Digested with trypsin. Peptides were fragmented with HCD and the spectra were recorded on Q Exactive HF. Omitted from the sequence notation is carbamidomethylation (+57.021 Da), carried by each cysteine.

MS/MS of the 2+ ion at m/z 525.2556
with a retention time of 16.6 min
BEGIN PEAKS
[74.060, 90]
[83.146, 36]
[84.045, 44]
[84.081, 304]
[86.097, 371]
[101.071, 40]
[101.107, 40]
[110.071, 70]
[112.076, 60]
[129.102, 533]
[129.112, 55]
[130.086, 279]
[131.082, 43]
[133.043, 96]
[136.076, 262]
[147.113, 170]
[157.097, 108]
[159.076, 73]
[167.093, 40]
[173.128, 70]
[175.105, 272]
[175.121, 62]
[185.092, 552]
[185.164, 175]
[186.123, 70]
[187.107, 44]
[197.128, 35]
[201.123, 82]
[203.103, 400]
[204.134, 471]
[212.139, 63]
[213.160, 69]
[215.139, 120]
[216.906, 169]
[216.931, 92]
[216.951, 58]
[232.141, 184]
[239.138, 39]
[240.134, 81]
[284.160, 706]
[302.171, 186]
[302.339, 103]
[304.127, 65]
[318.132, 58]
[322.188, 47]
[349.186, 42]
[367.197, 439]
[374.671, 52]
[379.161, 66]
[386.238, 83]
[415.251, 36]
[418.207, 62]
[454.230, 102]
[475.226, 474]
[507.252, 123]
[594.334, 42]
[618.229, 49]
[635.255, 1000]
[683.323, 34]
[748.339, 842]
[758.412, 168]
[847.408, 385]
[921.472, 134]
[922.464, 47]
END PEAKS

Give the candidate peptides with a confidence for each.
TTVLCGGEGR
Match confidence: 99%

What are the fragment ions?
74.060 a1+, 84.045 Imm-E-H2O, 86.097 Imm-L/I, 129.112 Imm-R, 133.043 Imm-C(cam), 173.128 internal TV-CO, 175.105 a2+, 175.121 y1+, 185.092 b2-H2O+, 185.164 internal VL-CO, 201.123 internal TV, 203.103 b2+, 213.160 internal VL, 232.141 y2+, 284.160 b3-H2O+, 302.171 b3+, 318.132 y6++, 374.671 y7++, 415.251 b4+, 418.207 y4+, 475.226 y5+, 618.229 y6-NH3+, 635.255 y6+, 748.339 y7+, 847.408 y8+

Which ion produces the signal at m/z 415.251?
m/z 415.251: b4+, the first 4 residues (TTVL), charge 1+.

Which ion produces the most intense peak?
Peak at m/z 635.255, assigned y6+: the last 6 residues (CGGEGR), charge 1+.

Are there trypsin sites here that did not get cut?
Count: 0.

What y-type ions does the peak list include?
y1, y2, y4, y5, y6, y7 and y8.